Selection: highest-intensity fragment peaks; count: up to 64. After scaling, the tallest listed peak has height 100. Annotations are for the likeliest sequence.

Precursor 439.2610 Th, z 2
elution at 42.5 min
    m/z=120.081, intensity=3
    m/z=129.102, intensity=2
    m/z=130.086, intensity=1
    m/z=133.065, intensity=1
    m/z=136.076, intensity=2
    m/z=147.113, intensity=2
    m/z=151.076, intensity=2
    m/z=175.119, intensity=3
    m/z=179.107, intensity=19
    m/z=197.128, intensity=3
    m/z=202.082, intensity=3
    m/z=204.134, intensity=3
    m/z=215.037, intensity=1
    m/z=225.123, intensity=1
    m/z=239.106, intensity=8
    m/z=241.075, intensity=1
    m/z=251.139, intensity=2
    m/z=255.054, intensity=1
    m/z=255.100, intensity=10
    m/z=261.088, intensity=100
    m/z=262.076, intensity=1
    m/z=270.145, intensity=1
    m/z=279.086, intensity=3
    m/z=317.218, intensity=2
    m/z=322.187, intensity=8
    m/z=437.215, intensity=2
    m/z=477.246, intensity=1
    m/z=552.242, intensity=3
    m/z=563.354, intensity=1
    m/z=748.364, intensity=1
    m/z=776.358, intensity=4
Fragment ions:
120.081,imm F
129.102,y1-H2O
130.086,y1-NH3
147.113,y1
202.082,b2
204.134,y2
317.218,y3
563.354,y5
Sequences that fit:
* SNIFVIGK (prob. 0.80)

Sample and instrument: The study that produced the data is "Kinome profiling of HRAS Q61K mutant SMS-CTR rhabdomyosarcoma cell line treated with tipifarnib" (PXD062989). Sample from Homo sapiens. Experimental condition: strain: SMS-CTR; material: rhabdomyosarcoma cell line; genotype: HRAS Q61K mutant; extract: multiplexed kinase inhibitor bead enrichment. Protein digestion was performed with trypsin. Mass spectrometer: Q Exactive HF. Fragmentation method: HCD.